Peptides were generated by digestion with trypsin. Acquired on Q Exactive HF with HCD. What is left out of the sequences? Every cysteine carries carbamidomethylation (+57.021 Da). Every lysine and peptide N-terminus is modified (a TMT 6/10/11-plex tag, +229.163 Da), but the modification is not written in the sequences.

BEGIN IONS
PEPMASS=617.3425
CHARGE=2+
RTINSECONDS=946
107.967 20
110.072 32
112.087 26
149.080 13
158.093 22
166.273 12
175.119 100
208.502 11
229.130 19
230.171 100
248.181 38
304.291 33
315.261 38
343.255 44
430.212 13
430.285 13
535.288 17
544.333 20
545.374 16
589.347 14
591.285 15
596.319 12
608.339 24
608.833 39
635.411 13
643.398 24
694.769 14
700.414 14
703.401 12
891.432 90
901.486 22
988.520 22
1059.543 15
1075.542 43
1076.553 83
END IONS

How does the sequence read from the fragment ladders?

The precursor at m/z 617.3425 with charge 2+ has a neutral mass of 1232.670 Da.

y ions read from the C-terminal end; the starting point is water plus a proton (19.018):
y1 175.119: +156.101 = R
y 591.285: +416.166 = an open gap
y 891.432: +300.147 = an open gap
Last y ion to MH+: 342.25 = L/I with the terminal +229.16

b ions, from the N-terminus, starting at a proton (1.007):
b1 343.255: +342.248 = L/I with the terminal +229.16
b2 430.285: +87.030 = S
b3 544.333: +114.048 = N
b4 643.398: +99.065 = V
b5 700.414: +57.016 = G
b7 901.486: +201.072 = perhaps N + S (order unknown)
b8 988.520: +87.034 = S
b9 1059.543: +71.023 = A
Taking water and the last b ion from MH+ leaves 156.12 = R

The steps fix LSNVG(201.072 Da)SAR, where a mass stands for residues that they leave open. L is written for L/I.

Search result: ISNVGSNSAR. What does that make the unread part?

The gap of 201.072 is SN, calculated 201.075.
Peptide mass: 1232.668 Da (calculated).

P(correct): 99%
Peak labels:
m/z 112.087: Imm-R-NH3
m/z 158.093: y(1)-NH3
m/z 175.119: y(1)
m/z 229.130: y(2)-NH3
m/z 230.171: cleaved tag
m/z 315.261: a(1)
m/z 343.255: b(1)
m/z 430.212: y(4)-NH3
m/z 430.285: b(2)
m/z 544.333: b(3)
m/z 591.285: y(6)
m/z 608.339: precursor-H2O++
m/z 608.833: precursor-NH3++
m/z 643.398: b(4)
m/z 700.414: b(5)
m/z 891.432: y(9)
m/z 901.486: b(7)
m/z 988.520: b(8)
m/z 1059.543: b(9)